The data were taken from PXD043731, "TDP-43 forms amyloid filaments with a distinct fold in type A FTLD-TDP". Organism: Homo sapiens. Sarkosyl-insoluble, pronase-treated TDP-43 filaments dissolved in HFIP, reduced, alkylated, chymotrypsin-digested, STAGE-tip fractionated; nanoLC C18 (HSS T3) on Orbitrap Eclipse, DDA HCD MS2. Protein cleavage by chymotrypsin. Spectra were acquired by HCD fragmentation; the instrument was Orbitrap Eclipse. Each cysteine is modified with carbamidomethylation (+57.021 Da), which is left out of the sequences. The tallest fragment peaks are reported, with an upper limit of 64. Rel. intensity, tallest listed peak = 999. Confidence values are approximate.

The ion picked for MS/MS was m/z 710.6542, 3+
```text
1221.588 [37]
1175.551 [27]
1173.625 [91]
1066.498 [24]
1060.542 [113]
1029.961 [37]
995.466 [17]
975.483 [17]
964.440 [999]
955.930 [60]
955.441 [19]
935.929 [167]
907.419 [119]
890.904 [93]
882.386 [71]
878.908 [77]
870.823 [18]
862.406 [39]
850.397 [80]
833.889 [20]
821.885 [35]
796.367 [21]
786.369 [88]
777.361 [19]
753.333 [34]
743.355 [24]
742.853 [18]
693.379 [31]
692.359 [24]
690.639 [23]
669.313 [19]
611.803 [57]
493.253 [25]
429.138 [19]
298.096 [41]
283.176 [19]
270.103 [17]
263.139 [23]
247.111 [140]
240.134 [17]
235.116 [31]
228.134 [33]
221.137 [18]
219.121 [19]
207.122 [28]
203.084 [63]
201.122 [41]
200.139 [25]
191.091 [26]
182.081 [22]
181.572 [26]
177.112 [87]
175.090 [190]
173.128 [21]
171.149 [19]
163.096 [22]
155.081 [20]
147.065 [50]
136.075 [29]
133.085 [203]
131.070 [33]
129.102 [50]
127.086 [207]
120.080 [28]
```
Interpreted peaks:
Imm-F: 120.080
a2: 175.090
b2: 203.084
y4: 493.253
y10^2: 611.803
y11^2: 669.313
y12^2: 742.853
y12^2+i: 743.355
y6: 753.333
y13-18^2: 777.361
y13^2: 786.369
y14^2: 821.885
y15^2: 850.397
y16^2: 878.908
y7: 882.386
y17^2: 907.419
y18^2: 935.929
y19-18^2: 955.441
y19-17^2: 955.930
y19^2: 964.440
y8: 995.466
y20^2: 1029.961
y9: 1066.498
Leading candidate: AMGGGGGASFDRAIEMERGNF (very strong)
Calculated mass: 2128.9419 Da | Precursor error: -0.5 ppm | Backbone bonds with an ion: 16 of 20 | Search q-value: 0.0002 | Protein match: Heterogeneous nuclear ribonucleoprotein M (HNRNPM, P52272) | Protein positions: 610-630 | Organism: Homo sapiens | Stretches of unproven order: M16-E17, R18-F21